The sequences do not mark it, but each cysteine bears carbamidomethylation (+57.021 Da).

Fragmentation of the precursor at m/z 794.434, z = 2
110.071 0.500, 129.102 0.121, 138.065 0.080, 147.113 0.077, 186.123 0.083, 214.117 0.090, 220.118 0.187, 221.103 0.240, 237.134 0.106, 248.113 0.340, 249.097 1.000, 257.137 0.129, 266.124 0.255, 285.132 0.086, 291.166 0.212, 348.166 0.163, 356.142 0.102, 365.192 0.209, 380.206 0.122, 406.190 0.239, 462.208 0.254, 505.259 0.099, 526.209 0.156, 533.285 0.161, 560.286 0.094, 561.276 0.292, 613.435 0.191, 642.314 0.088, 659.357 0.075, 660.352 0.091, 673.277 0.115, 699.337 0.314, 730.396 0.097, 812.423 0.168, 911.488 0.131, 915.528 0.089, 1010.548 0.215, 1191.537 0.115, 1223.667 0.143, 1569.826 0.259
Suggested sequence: QHVNVVVIGHVDSGK
Probability: 99%
Close rivals: none
PTMs: none | Elemental formula: C69H114N22O21 | Share of listed intensity explained: 75% | Precursor neutral mass: 1586.853 Da
Matched peaks:
- 110.071: imm H
- 129.102: y1-H2O
- 147.113: y1
- 186.123: y2-H2O
- 214.117: internal VN
- 237.134: internal HV
- 248.113: b2-H2O
- 249.097: b2-NH3
- 266.124: b2
- 291.166: y3
- 348.166: b3-NH3
- 365.192: b3
- 380.206: b7-NH3²⁺
- 406.190: y4
- 462.208: b4-NH3
- 505.259: y5
- 560.286: b5-H2O
- 561.276: b5-NH3
- 642.314: y6
- 659.357: b6-H2O
- 660.352: b6-NH3
- 699.337: y7
- 730.396: y14²⁺
- 812.423: y8
- 911.488: y9
- 1010.548: y10
- 1223.667: y12

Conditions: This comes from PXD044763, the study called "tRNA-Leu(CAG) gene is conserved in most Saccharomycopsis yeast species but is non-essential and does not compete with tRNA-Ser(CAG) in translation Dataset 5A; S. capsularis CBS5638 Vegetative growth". The sample derives from Saccharomycopsis capsularis. Recorded for this sample: strain: CBS5638; material: cells; time: 3 days (vegetative growth); medium: YPD agar. Enzyme used for proteolysis: trypsin. Mass spectrometer: Q Exactive. Peaks come from MaxQuant's processed lists, in which most multiply charged fragments are given as 1+.